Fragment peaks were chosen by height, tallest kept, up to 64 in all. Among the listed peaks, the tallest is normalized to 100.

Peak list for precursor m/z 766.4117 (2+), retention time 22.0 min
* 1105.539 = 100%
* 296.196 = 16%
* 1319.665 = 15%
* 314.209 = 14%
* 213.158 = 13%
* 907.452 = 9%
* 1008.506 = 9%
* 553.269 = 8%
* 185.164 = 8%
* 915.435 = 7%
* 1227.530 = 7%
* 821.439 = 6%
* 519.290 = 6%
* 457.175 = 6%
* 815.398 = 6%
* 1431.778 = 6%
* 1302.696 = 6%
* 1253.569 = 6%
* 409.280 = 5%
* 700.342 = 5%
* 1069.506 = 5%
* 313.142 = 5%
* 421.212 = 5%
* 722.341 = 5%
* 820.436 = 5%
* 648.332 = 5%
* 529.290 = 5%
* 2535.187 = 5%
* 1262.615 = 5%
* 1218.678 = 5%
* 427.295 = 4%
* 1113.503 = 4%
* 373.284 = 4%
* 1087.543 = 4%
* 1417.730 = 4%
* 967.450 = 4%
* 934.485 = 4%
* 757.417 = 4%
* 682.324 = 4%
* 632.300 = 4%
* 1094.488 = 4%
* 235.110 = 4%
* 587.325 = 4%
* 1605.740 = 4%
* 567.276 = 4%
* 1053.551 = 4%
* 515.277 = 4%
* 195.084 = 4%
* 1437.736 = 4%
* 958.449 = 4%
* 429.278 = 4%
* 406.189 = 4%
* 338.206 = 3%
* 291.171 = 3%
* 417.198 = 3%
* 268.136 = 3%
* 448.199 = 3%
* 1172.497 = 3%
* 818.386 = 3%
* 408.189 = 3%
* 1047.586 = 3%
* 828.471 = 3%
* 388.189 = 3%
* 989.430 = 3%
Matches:
* VITLPTSTAELDGSK 99%
PTMs: none; Monoisotopic mass: 1530.8141 Da; Mass error: -3.4 ppm; Matched intensity: 50%; Cleavages seen: 7 of 14; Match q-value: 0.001; Source protein: Dyslexia-associated protein KIAA0319-like protein (KIAA0319L, Q8IZA0); Order not shown by the fragments: V1-I2, P5-T6, S7-A9, E10-L11, G13-K15
Annotated peaks:
  185.164 a2
  213.158 b2
  291.171 y3
  296.196 b3-H2O
  314.209 b3
  388.189 y4-H2O
  406.189 y4
  409.280 b4-H2O
  427.295 b4
  553.269 y11²⁺
  648.332 y6
  757.417 parent-H2O²⁺
  907.452 y9
  1087.543 y11-H2O
  1105.539 y11
  1319.665 y13

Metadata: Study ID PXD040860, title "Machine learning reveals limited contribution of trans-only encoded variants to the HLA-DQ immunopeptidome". Taxon: Homo sapiens. Experimental condition: run type: fraction series; strain: IHW09052; material: HLA-homozygous B lymphoblastoid cells; medium: RPMI with 15% fetal bovine serum and sodium pyruvate; extract: HLA-DQ-bound peptides (SPVL3 antibody affinity eluate); fraction: RP-HPLC fraction 21. The workflow contained no protease digestion step. Mass spectrometer: TripleTOF 5600.